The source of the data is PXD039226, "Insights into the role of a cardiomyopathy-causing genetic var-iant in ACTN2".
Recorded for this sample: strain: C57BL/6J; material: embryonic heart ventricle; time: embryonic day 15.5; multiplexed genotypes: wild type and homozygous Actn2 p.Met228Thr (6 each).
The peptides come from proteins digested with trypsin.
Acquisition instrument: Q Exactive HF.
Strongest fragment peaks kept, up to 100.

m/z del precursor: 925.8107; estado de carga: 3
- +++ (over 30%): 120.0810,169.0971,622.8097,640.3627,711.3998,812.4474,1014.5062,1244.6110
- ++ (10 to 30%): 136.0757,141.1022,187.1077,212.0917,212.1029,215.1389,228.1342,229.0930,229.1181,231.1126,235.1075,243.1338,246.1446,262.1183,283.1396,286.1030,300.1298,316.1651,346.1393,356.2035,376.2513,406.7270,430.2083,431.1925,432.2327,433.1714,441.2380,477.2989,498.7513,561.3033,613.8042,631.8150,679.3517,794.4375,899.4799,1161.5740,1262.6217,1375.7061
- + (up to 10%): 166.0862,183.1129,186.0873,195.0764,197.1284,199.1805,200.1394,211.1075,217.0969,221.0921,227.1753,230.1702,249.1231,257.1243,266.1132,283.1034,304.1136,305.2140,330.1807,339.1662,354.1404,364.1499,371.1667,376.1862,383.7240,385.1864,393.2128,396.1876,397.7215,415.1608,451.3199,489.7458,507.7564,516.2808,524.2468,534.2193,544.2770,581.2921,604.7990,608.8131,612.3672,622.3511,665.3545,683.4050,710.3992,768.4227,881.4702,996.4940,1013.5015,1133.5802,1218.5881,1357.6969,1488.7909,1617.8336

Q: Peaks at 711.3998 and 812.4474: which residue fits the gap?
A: The gap amounts to 101.0476; the matching residue is threonine (T) at residue mass 101.0477.

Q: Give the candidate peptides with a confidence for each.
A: [TMTpro]-ATYATSDFTLLELNNAANPAFNL - 99%

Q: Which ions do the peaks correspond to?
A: 120.08 immonium F | 136.08 immonium Y | 141.10 internal PA-CO | 169.10 internal PA | 186.09 internal NA | 197.13 internal TL-H2O | 199.18 internal LL-CO | 212.10 internal NP | 215.14 internal TL | 227.18 internal LL | 228.13 y2-H2O | 229.09 internal NN | 229.12 y2-NH3 | 231.11 internal FT-H2O | 235.11 internal YA | 243.13 internal LE | 246.14 y2 | 249.12 internal FT | 257.12 internal NAA | 262.12 internal FN | 283.14 internal ANP | 286.10 internal TSD-H2O | 300.13 internal NNA | 304.11 internal TSD | 305.21 intact tag | 316.17 internal PAF | 346.14 internal DFT-H2O | 364.15 internal DFT | 371.17 internal NNAA | 376.19 y3-NH3 | 376.25 b1 | 393.21 y3 | 430.21 internal NPAF | 477.30 b2 | 544.28 y5-NH3 | 561.30 y5 | 612.37 a3 | 622.35 b3-H2O | 640.36 b3 | 683.41 a4 | 711.40 b4 | 794.44 b5-H2O | 812.45 b5 | 881.47 b6-H2O | 899.48 b6 | 996.49 b7-H2O | 1014.51 b7 | 1133.58 a8 | 1161.57 b8 | 1244.61 b9-H2O | 1262.62 b9 | 1357.70 b10-H2O | 1375.71 b10 | 1488.79 b11 | 1617.83 b12

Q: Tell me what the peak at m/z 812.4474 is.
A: The ion b5 gives the peak at m/z 812.4474; it corresponds to the first 5 residues (ATYAT), charge 1+.

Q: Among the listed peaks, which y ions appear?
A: y2, y3 and y5.